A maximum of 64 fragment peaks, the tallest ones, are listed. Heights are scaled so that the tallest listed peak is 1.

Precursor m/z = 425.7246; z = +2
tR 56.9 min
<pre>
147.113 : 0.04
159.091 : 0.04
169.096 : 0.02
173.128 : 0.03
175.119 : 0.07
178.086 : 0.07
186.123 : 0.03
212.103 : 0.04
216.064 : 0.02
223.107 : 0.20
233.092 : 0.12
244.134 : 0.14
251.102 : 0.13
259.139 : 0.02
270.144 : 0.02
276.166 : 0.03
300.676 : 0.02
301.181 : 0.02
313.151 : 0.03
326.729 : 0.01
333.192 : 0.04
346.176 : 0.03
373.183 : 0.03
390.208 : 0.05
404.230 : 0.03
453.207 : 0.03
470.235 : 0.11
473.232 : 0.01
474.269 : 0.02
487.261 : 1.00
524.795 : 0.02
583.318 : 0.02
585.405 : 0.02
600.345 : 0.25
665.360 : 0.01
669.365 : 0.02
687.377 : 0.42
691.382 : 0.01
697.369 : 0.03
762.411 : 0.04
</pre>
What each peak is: 175.119 = y1+, 212.103 = internal PN, 223.107 = a2+, 233.092 = b2-H2O+, 244.134 = y4++, 251.102 = b2+, 259.139 = y2-NH3+, 276.166 = y2+, 300.676 = y5++, 313.151 = internal PNT, 346.176 = b3-H2O+, 373.183 = y3-NH3+, 390.208 = y3+, 470.235 = y4-NH3+, 487.261 = y4+, 583.318 = y5-NH3+, 600.345 = y5+, 669.365 = y6-H2O+, 687.377 = y6+
First choice: YSLPNTR
P(correct): 0.99
Modifications: none
Calculated mass: 849.4345 Da
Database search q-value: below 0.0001
Order taken from the database: none

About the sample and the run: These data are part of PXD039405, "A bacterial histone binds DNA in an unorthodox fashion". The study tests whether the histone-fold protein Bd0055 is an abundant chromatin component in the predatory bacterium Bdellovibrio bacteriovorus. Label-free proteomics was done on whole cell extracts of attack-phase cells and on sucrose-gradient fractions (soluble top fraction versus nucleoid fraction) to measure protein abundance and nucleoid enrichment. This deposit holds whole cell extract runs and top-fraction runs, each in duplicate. Sample details: organism: Bdellovibrio bacteriovorus; material: cells; extract: whole cell extract; method: Q Exactive, HCD, 120 min gradient. Digestion of the proteins employed trypsin. Fragmentation was carried out by HCD.